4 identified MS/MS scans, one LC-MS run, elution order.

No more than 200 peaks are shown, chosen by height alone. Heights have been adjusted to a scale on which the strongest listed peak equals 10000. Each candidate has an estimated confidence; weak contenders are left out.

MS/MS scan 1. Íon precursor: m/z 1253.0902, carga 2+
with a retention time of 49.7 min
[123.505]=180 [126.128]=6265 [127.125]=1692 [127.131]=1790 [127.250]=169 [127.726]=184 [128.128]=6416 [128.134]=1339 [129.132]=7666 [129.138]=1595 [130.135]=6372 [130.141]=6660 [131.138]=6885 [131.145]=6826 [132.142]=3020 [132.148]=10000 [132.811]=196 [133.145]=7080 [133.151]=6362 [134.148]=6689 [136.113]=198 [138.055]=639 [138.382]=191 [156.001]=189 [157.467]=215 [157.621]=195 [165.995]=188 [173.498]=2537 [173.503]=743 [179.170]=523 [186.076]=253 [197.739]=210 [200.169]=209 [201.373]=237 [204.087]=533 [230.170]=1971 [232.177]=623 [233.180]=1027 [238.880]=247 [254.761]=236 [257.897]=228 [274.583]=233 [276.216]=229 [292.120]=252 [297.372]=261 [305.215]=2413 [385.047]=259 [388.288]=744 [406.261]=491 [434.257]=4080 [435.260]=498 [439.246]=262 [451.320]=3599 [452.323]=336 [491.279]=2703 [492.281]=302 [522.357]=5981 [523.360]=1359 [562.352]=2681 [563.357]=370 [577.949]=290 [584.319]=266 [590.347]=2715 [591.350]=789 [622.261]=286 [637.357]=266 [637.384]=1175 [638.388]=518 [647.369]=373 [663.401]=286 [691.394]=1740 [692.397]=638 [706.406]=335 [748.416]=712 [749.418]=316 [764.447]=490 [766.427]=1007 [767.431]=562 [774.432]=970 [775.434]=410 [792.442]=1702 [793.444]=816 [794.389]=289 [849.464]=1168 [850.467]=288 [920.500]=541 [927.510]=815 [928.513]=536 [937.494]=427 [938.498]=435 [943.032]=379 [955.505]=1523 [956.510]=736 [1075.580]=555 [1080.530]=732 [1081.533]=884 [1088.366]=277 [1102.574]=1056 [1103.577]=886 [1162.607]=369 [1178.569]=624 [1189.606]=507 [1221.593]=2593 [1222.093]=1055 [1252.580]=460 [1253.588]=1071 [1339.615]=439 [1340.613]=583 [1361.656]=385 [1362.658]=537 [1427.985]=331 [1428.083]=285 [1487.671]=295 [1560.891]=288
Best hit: (tmtpro)-EGVTTYFSGDC(cam)AM(ox)EDAK(tmtpro)
Chance of being right: 99%
Assignments:
mz,ion
126.128,reporter ion
127.125,reporter ion
127.131,reporter ion
128.128,reporter ion
128.134,reporter ion
129.132,reporter ion
129.138,reporter ion
130.135,reporter ion
130.141,reporter ion
131.138,reporter ion
131.145,reporter ion
132.142,reporter ion
132.148,reporter ion
133.145,reporter ion
133.151,reporter ion
134.148,reporter ion
305.215,intact tag
406.261,a1+
434.257,b1+
435.260,b1+ 13C
451.320,y1+
452.323,y1+ 13C
491.279,b2+
492.281,b2+ 13C
522.357,y2+
523.360,y2+ 13C
562.352,a3+
563.357,a3+ 13C
590.347,b3+
591.350,b3+ 13C
637.384,y3+
638.388,y3+ 13C
663.401,a4+
691.394,b4+
692.397,b4+ 13C
748.416,y4-H2O+
749.418,y4-H2O+ 13C
764.447,a5+
766.427,y4+
767.431,y4+ 13C
774.432,b5-H2O+
775.434,b5-H2O+ 13C
792.442,b5+
793.444,b5+ 13C
849.464,y5-CH4SO+
850.467,y5-CH4SO+ 13C
920.500,y6-CH4SO+
927.510,a6+
928.513,a6+ 13C
937.494,b6-H2O+
938.498,b6-H2O+ 13C
955.505,b6+
956.510,b6+ 13C
1080.530,y7-CH4SO+
1081.533,y7-CH4SO+ 13C
1102.574,b7+
1103.577,b7+ 13C
1189.606,b8+
1252.580,y9-CH4SO+
1339.615,y10-CH4SO+
1340.613,y10-CH4SO+ 13C
1361.656,b10+
1362.658,b10+ 13C

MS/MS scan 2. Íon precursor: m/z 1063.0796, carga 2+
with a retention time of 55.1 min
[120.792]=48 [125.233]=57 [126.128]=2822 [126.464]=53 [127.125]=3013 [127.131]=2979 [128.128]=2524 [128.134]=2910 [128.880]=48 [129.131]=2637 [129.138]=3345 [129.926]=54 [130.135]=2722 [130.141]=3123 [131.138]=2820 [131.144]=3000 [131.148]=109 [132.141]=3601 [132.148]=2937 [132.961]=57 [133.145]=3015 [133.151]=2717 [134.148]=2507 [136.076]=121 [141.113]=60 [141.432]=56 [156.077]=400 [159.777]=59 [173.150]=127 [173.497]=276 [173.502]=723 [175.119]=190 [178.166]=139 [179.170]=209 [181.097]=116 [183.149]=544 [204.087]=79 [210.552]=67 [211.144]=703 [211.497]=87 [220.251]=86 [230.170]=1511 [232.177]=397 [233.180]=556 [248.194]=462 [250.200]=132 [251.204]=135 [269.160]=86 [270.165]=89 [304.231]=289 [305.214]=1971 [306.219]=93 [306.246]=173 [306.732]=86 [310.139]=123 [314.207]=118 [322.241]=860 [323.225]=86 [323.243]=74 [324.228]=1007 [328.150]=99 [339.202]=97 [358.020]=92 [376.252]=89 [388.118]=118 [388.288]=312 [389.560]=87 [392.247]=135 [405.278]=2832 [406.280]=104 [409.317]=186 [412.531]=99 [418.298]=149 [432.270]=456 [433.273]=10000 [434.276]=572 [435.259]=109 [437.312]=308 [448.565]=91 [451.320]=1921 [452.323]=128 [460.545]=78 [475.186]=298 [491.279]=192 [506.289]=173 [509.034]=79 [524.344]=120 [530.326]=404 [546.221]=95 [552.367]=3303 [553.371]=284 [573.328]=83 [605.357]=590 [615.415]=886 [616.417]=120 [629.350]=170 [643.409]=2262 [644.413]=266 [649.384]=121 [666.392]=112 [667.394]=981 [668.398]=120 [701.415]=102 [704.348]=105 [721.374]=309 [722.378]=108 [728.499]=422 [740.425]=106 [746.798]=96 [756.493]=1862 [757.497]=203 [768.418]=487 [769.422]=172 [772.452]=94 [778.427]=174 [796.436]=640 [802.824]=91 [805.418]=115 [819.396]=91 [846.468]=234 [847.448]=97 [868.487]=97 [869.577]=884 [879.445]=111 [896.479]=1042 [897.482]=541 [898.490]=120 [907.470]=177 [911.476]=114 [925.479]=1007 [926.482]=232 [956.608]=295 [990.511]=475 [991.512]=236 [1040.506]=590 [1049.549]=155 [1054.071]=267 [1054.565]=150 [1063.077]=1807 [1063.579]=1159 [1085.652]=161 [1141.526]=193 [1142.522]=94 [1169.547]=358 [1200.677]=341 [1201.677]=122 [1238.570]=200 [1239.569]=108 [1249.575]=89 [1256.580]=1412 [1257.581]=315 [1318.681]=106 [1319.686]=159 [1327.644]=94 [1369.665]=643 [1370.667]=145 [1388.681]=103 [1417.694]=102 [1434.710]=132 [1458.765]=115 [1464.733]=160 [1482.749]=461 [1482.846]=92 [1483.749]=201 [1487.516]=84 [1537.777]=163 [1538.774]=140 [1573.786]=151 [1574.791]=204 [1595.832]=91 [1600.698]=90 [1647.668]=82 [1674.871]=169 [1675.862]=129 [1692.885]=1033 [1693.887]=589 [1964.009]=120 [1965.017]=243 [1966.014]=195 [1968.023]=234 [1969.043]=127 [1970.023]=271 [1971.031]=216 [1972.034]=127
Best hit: (tmtpro)-QPLLLSEDEEDTK(tmtpro)
Chance of being right: 99%
Assignments:
mz,ion
126.128,reporter ion
127.125,reporter ion
127.131,reporter ion
128.128,reporter ion
128.134,reporter ion
129.131,reporter ion
129.138,reporter ion
130.135,reporter ion
130.141,reporter ion
131.138,reporter ion
131.144,reporter ion
131.148,reporter ion
132.141,reporter ion
132.148,reporter ion
133.145,reporter ion
133.151,reporter ion
134.148,reporter ion
183.149,internal PL-CO
211.144,internal PL
305.214,intact tag
306.219,intact tag 13C
314.207,internal LLS
324.228,internal PLL
405.278,a1+
406.280,a1+ 13C
433.273,b1+
434.276,b1+ 13C
437.312,internal PLLL
451.320,y1+
452.323,y1+ 13C
524.344,internal PLLLS
530.326,b2+
552.367,y2+
553.371,y2+ 13C
615.415,a3+
616.417,a3+ 13C
643.409,b3+
644.413,b3+ 13C
649.384,y3-H2O+
667.394,y3+
668.398,y3+ 13C
728.499,a4+
756.493,b4+
757.497,b4+ 13C
778.427,y4-H2O+
796.436,y4+
869.577,b5+
907.470,y5-H2O+
925.479,y5+
926.482,y5+ 13C
956.608,b6+
1040.506,y6+
1054.071,prec-H2O++
1054.565,prec-H2O++ 13C
1063.077,prec++
1063.579,prec++ 13C
1085.652,b7+
1169.547,y7+
1200.677,b8+
1201.677,b8+ 13C
1238.570,y8-H2O+
1239.569,y8-H2O+ 13C
1256.580,y8+
1257.581,y8+ 13C
1369.665,y9+
1370.667,y9+ 13C
1458.765,b10+
1464.733,y10-H2O+
1482.749,y10+
1483.749,y10+ 13C
1573.786,b11+
1574.791,b11+ 13C
1595.832,y11+
1692.885,y12+
1693.887,y12+ 13C

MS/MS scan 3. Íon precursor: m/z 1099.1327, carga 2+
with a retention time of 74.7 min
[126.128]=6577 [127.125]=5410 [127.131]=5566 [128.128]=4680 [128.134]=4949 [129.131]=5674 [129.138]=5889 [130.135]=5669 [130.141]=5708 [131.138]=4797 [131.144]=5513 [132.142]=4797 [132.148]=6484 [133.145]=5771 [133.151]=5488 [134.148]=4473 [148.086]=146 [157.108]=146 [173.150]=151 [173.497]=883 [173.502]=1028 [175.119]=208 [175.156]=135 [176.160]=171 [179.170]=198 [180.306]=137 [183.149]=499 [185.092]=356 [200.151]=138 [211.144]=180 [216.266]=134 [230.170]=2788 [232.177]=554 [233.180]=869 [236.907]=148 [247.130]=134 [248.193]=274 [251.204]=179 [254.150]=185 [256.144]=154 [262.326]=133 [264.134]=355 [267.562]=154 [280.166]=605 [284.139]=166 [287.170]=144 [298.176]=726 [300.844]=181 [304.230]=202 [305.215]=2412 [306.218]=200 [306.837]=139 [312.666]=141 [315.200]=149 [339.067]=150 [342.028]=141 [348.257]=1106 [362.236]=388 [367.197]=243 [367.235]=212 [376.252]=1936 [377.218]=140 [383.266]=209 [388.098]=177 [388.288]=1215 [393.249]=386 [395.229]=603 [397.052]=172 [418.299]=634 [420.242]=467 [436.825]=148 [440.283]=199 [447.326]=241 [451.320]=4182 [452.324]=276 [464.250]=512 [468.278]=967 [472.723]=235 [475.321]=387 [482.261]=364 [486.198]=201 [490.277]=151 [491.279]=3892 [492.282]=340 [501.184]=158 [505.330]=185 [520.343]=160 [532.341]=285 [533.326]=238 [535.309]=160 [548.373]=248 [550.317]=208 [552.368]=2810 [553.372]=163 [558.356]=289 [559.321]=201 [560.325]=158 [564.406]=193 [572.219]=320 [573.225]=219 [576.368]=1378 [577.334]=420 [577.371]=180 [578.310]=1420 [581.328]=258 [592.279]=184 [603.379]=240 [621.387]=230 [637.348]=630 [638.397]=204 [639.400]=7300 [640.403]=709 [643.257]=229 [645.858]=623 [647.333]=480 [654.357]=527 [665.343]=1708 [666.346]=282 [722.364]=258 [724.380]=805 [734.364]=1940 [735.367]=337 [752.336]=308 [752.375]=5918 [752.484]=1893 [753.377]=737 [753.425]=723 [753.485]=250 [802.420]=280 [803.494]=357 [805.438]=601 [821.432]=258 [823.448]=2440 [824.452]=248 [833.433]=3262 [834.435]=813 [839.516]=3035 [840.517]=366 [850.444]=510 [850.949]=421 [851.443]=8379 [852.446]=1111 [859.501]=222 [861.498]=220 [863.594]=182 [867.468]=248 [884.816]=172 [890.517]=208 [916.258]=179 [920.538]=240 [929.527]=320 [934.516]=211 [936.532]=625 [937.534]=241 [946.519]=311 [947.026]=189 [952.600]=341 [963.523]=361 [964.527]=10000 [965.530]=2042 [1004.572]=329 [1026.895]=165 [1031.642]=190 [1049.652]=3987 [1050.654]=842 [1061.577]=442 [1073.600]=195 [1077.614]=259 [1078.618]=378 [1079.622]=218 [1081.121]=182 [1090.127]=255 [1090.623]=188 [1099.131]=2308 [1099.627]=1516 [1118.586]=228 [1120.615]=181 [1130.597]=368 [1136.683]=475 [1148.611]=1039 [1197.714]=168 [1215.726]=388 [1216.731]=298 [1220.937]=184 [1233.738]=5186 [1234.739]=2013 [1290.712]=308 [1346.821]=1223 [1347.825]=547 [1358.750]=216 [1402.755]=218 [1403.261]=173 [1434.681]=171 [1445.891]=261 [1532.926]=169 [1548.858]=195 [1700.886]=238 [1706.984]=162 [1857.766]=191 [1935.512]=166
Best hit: (tmtpro)-ADSSSVLPSPLSISTK(tmtpro)
Chance of being right: 99%
Assignments:
mz,ion
126.128,reporter ion
127.125,reporter ion
127.131,reporter ion
128.128,reporter ion
128.134,reporter ion
129.131,reporter ion
129.138,reporter ion
130.135,reporter ion
130.141,reporter ion
131.138,reporter ion
131.144,reporter ion
132.142,reporter ion
132.148,reporter ion
133.145,reporter ion
133.151,reporter ion
134.148,reporter ion
183.149,internal LP-CO
185.092,internal PS
211.144,internal LP
280.166,internal LPS-H2O
298.176,internal LPS
305.215,intact tag
306.218,intact tag 13C
348.257,a1+
376.252,b1+
395.229,internal LPSP
451.320,y1+
452.324,y1+ 13C
482.261,internal PSPLS
491.279,b2+
492.282,b2+ 13C
550.317,a3+
552.368,y2+
553.372,y2+ 13C
578.310,b3+
621.387,y3-H2O+
637.348,a4+
639.400,y3+
640.403,y3+ 13C
647.333,b4-H2O+
665.343,b4+
666.346,b4+ 13C
724.380,a5+
734.364,b5-H2O+
735.367,b5-H2O+ 13C
752.375,b5+
752.484,y4+
753.377,b5+ 13C
753.485,y4+ 13C
823.448,a6+
824.452,a6+ 13C
833.433,b6-H2O+
834.435,b6-H2O+ 13C
839.516,y5+
840.517,y5+ 13C
851.443,b6+
852.446,b6+ 13C
936.532,a7+
937.534,a7+ 13C
946.519,b7-H2O+
952.600,y6+
964.527,b7+
965.530,b7+ 13C
1031.642,y7-H2O+
1049.652,y7+
1050.654,y7+ 13C
1061.577,b8+
1090.127,prec-H2O++
1090.623,prec-H2O++ 13C
1099.131,prec++
1099.627,prec++ 13C
1120.615,a9+
1130.597,b9-H2O+
1136.683,y8+
1148.611,b9+
1215.726,y9-H2O+
1216.731,y9-H2O+ 13C
1233.738,y9+
1234.739,y9+ 13C
1346.821,y10+
1347.825,y10+ 13C
1358.750,b11+
1445.891,y11+
1532.926,y12+
1706.984,y14+

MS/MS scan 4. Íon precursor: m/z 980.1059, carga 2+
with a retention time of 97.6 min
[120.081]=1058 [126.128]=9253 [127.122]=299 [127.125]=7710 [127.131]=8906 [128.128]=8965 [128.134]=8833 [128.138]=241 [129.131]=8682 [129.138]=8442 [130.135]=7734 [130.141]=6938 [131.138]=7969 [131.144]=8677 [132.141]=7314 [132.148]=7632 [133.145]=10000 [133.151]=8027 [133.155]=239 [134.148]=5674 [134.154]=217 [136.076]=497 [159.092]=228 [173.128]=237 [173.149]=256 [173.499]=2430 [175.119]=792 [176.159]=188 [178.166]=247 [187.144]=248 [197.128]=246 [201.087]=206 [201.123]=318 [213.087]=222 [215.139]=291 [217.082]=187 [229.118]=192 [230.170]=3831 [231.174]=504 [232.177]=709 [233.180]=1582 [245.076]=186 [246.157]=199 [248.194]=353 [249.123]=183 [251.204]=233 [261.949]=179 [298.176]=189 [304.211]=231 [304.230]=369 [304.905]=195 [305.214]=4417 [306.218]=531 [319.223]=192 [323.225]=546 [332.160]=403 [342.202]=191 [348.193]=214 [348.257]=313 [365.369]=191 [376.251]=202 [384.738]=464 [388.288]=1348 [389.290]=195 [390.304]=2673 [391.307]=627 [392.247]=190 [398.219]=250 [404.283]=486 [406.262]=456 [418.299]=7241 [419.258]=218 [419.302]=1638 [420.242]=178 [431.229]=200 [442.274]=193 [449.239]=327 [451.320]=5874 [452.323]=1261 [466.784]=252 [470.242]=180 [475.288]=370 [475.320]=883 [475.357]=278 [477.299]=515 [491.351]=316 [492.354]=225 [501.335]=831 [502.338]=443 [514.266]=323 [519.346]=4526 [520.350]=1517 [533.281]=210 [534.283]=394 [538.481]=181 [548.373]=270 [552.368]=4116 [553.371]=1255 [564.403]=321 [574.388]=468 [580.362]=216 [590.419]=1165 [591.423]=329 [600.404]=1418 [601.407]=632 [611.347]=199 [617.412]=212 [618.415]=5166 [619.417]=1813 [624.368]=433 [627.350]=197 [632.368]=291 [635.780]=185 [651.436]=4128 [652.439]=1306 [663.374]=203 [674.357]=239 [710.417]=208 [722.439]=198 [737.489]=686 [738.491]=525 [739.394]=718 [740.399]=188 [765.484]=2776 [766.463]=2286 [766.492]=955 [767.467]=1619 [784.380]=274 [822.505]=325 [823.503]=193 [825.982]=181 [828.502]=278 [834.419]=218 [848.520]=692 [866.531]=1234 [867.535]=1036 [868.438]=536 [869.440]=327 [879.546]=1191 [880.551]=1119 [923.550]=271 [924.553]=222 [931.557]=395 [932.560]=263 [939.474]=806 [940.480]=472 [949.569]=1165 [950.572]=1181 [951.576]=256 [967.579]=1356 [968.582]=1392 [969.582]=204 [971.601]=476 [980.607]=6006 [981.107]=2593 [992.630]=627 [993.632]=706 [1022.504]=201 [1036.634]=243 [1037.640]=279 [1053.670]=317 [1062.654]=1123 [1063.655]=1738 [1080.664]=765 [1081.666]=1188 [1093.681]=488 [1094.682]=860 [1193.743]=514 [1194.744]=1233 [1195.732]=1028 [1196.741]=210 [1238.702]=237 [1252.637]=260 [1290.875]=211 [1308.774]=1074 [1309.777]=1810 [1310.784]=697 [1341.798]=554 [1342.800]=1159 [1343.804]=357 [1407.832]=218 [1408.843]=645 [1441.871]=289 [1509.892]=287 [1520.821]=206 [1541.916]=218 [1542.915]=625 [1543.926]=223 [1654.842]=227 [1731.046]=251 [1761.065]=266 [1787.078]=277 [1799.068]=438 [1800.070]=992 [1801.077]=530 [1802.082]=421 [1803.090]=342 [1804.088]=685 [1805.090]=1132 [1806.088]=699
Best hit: (tmtpro)-LTVFTTLIDVTK(tmtpro)
Chance of being right: 99%
Assignments:
mz,ion
120.081,immonium F
126.128,reporter ion
127.122,reporter ion
127.125,reporter ion
127.131,reporter ion
128.128,reporter ion
128.134,reporter ion
128.138,reporter ion
129.131,reporter ion
129.138,reporter ion
130.135,reporter ion
130.141,reporter ion
131.138,reporter ion
131.144,reporter ion
132.141,reporter ion
132.148,reporter ion
133.145,reporter ion
133.151,reporter ion
133.155,reporter ion
134.148,reporter ion
134.154,reporter ion
173.128,internal TV-CO
187.144,internal TL-CO
197.128,internal TL-H2O
201.123,internal TV
215.139,internal TL
229.118,internal ID
249.123,internal FT
305.214,intact tag
306.218,intact tag 13C
342.202,internal LID
348.193,internal TVF
390.304,a1+
391.307,a1+ 13C
418.299,b1+
419.302,b1+ 13C
449.239,internal TVFT
451.320,y1+
452.323,y1+ 13C
491.351,a2+
501.335,b2-H2O+
502.338,b2-H2O+ 13C
519.346,b2+
520.350,b2+ 13C
552.368,y2+
553.371,y2+ 13C
590.419,a3+
591.423,a3+ 13C
600.404,b3-H2O+
601.407,b3-H2O+ 13C
618.415,b3+
619.417,b3+ 13C
651.436,y3+
652.439,y3+ 13C
737.489,a4+
738.491,a4+ 13C
765.484,b4+
766.463,y4+
766.492,b4+ 13C
767.467,y4+ 13C
848.520,b5-H2O+
866.531,b5+
867.535,b5+ 13C
879.546,y5+
880.551,y5+ 13C
949.569,b6-H2O+
950.572,b6-H2O+ 13C
951.576,b6-H2O+ 13C2
967.579,b6+
968.582,b6+ 13C
969.582,b6+ 13C2
992.630,y6+
993.632,y6+ 13C
1062.654,b7-H2O+
1080.664,b7+
1093.681,y7+
1193.743,b8+
1308.774,b9+
1341.798,y9+
1407.832,b10+
1541.916,y11+

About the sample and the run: The sample originates from Rattus norvegicus. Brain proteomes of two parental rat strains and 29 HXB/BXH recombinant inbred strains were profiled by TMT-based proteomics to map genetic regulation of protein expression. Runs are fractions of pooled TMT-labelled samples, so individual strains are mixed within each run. Digested with trypsin. Instrument: Orbitrap Fusion (fragmentation by HCD).